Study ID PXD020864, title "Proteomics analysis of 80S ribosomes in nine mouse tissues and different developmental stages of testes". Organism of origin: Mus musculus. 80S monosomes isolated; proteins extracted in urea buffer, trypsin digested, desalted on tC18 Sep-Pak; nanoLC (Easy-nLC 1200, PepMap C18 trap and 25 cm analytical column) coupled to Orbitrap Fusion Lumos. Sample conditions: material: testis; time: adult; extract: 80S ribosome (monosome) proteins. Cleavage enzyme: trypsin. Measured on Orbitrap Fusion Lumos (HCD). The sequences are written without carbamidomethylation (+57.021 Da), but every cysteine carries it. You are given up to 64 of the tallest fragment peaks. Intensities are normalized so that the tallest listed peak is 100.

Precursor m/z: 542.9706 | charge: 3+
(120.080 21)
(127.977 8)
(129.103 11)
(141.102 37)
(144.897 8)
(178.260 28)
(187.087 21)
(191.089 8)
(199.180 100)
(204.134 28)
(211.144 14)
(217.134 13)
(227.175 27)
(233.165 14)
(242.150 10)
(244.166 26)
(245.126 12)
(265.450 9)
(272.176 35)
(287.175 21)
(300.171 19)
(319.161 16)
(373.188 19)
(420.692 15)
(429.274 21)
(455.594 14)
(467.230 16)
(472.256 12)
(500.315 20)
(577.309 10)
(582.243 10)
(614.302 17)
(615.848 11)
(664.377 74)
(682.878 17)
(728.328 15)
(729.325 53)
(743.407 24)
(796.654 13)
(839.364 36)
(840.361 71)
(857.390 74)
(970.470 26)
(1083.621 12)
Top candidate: LWPFQVINEAGKPK
Confidence in the match: high
Formula: C78H119N19O19; Monoisotopic mass: 1625.8930 Da; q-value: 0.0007; Order not fixed by the main ion series: L1-W2, Q5-I7, N8-E9, A10-K12, P13-K14
Annotation: 244.166 is y2 | 500.315 is y5 | 743.407 is y7 | 1083.621 is y10 | 615.848 is y11++ | 664.377 is y12++ | 300.171 is b2 | 129.103 is y1-H2O | 242.150 is y5-NH3++ | 272.176 is a2 | 373.188 is int. PFQ | 472.256 is int. PFQV | 120.080 is Imm-F